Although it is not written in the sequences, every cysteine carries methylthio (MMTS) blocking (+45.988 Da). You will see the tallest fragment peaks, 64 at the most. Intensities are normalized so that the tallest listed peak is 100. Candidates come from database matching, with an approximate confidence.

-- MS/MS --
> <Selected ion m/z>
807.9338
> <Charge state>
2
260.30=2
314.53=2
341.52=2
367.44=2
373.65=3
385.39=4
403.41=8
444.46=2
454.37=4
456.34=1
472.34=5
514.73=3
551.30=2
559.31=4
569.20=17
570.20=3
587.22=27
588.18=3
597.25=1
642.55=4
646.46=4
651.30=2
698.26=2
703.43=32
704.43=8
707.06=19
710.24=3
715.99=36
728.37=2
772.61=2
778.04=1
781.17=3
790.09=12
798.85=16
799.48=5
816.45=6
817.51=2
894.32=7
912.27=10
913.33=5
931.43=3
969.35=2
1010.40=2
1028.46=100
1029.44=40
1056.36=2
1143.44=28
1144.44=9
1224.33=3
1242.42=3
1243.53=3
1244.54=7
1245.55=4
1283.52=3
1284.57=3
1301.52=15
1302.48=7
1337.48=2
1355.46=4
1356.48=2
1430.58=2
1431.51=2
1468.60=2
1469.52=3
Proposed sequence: ALEGTDPDIGSSVILK
Confidence in the match: 99%
Calculated monoisotopic mass: 1613.8512 Da
Explained intensity: 81%
Backbone bonds with an ion: 13 of 15
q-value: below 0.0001
From protein: Elongation factor Tu (BEMITA_LOCUS9145, A0A9P0F3I3)
Protein's organism: Bemisia tabaci
Precursor neutral mass: 1613.853 Da
Stretches of unproven order: T5-D6, S12-V13
Matched peaks:
m/z 1028.46: y10
m/z 1029.44: y10 isotope
m/z 715.99: y14++
m/z 703.43: y7
m/z 1143.44: b12 or y11
m/z 587.22: b6
m/z 707.06: y14-H2O++
m/z 569.20: b6-H2O
m/z 798.85: parent-H2O++
m/z 1301.52: y13
m/z 912.27: b9
m/z 704.43: y7 isotope
m/z 1244.54: y12
m/z 1302.48: y13 isotope
m/z 894.32: b9-H2O
m/z 816.45: y8
m/z 646.46: y6
m/z 1355.46: b14
m/z 1245.55: y12 isotope
m/z 931.43: y9
m/z 1284.57: y13-NH3
m/z 514.73: y10++
m/z 1283.52: y13-H2O
m/z 1242.42: b13
m/z 570.20: b6-H2O isotope
m/z 588.18: b6 isotope
m/z 781.17: b8-H2O
m/z 1243.53: b13 isotope
m/z 1468.60: b15
m/z 651.30: y13++
m/z 1356.48: b14 isotope
m/z 817.51: y8 isotope
m/z 772.61: y15++
m/z 969.35: b10
m/z 1056.36: b11

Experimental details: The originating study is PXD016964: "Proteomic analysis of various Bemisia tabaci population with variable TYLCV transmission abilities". The biological material was derived from Bemisia tabaci. Whole-body proteomes of nine laboratory-reared whitefly populations from two cryptic species (MEAM1 and MED) differing in their ability to transmit Tomato yellow leaf curl virus were compared. The aim was to find insect and bacterial symbiont proteins associated with efficient virus transmission, with three biological and three technical replicates per population. The sample: material: whole adult insects; medium: cotton seedlings. The sample was digested using trypsin. Mass spectrometer: LTQ Orbitrap Velos. Fragment masses are of low resolution, good to about 0.5 m/z.